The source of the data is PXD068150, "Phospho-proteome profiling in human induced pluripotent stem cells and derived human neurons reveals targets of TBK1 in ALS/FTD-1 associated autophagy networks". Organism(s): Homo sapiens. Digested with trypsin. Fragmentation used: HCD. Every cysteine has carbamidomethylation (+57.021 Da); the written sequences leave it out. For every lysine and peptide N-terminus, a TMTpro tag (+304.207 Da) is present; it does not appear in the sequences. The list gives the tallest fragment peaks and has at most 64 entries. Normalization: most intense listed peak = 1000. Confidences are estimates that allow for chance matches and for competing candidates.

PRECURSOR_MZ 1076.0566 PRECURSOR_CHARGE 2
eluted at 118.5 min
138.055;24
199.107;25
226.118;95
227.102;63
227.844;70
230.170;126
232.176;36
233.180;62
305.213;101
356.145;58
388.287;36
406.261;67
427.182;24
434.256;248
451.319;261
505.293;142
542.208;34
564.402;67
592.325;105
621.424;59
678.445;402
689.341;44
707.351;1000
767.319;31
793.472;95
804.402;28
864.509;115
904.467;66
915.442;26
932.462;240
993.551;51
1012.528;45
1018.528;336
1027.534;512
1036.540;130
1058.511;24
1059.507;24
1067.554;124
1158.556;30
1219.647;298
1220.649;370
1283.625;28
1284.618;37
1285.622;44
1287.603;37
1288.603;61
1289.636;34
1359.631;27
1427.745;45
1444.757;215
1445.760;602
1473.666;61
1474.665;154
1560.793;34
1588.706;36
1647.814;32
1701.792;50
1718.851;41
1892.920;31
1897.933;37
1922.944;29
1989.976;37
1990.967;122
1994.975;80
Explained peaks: 199.11 internal PE-CO, 226.12 internal PQ, 227.10 internal PE, 305.21 cleaved tag, 356.15 internal PEE, 406.26 a1, 427.18 internal PEEA, 434.26 b1, 451.32 y1, 505.29 b2, 542.21 internal PEEAD, 564.40 y2, 592.33 b3, 621.42 y3, 678.45 y4, 689.34 b4-H2O, 707.35 b4, 793.47 y5, 804.40 b5, 864.51 y6, 904.47 a6, 915.44 b6-NH3, 932.46 b6, 993.55 y7, 1158.56 b8, 1219.65 y9, 1220.65 y9 iso1, 1287.60 b9, 1444.76 y11, 1473.67 b11
Likeliest peptide: EASDPQPEEADGGLK
Certainty: 0.99
Mods: only the fixed ones | Calculated mass: 2150.0988 Da | Precursor mass error: -0.1 ppm | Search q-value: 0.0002 | From protein: F-actin-capping protein subunit alpha-1 (CAPZA1, P52907) | Protein's organism: Homo sapiens | Precursor neutral mass: 2150.099 Da